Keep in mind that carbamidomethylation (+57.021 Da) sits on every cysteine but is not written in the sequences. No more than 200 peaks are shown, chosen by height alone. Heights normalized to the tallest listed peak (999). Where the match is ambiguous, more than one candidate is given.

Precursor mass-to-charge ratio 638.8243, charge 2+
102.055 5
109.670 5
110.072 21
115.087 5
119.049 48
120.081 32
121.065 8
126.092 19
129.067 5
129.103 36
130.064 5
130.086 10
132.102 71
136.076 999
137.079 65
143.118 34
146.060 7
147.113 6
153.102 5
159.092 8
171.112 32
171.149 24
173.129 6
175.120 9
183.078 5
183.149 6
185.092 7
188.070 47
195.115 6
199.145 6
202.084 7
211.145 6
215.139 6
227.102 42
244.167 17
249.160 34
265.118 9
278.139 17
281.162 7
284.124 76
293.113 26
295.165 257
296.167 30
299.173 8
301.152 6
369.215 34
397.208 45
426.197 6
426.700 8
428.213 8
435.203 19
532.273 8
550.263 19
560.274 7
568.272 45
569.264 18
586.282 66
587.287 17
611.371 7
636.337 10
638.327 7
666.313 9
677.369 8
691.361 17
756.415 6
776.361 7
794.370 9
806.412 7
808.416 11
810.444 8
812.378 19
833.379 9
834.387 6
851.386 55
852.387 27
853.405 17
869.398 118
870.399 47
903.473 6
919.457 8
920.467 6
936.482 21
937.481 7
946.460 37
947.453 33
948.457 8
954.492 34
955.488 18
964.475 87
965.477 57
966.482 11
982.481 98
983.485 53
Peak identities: 132.102 [y1 +L] | 295.165 [y2 +Y] | 691.361 [y6] | 171.112 [b1 +(+42.01)-K] | 299.173 [b2 +Q] | 428.213 [b3 +E] | 586.282 [b5 +GT] | 812.378 [b7 +PE] | 869.398 [b8 +G] | 435.203 [b8++] | 982.481 [b9 +L] | 281.162 [b2-H2O] | 568.272 [b5-H2O] | 666.313 [b6-NH3] | 794.370 [b7-H2O] | 851.386 [b8-H2O] | 426.197 [b8-H2O++] | 964.475 [b9-H2O] | 143.118 [a1] | 954.492 [a9] | 227.102 [PE internal] | 284.124 [PEG internal] | 397.208 [PEGL internal] | 560.274 [PEGLY internal] | 102.055 [E immonium] | 136.076 [Y immonium] | 137.079 [Y immonium 13C] | 296.167 [y2 13C] | 587.287 [b5 13C] | 852.387 [b8-H2O 13C] | 870.399 [b8 13C] | 955.488 [a9 13C] | 965.477 [b9-H2O 13C] | 966.482 [b9-H2O 13C2] | 983.485 [b9 13C]
Best match: (+42.01)-KQEGTPEGLYL (0.80)
Measured neutral mass: 1275.634 Da

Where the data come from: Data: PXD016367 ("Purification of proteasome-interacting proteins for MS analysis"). This one is from Homo sapiens. Recorded for this sample: strain: HCT116; material: cells; genotype: PSMD6-EGFP-3xFLAG knock-in (homozygous); treatment: formaldehyde cross-linking 0.2%; extract: anti-FLAG pull-down, FLAG peptide elution. Enzyme: trypsin. How were the spectra acquired? On Q Exactive, using HCD.